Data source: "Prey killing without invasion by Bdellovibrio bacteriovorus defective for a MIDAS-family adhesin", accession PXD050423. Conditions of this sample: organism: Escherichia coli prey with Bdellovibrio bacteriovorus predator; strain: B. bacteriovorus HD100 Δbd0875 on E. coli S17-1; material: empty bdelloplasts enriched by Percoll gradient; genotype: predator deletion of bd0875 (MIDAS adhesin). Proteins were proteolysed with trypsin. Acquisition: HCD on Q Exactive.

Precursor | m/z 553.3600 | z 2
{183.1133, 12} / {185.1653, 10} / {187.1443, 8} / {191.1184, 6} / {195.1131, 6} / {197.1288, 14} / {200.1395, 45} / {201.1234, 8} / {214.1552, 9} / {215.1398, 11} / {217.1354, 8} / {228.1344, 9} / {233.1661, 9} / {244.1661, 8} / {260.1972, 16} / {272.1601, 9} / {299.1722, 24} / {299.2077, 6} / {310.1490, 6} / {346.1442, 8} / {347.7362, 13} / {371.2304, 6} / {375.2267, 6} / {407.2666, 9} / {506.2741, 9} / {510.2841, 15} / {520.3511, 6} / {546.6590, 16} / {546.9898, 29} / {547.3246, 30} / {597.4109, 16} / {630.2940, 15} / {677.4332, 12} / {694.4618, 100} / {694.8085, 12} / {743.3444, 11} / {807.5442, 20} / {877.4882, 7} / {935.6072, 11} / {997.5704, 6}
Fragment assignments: y5 597.4109 | y5^2 299.2077 | y6 694.4618 | y6^2 347.7362 | y7 807.5442 | y8 935.6072 | b3 299.1722 | y6-17 677.4332 | internal-LPPV 407.2666 | internal-PPVIL 520.3511
Peptide: AVQLPPVILR (0.80)
Observed mass: 1104.705 Da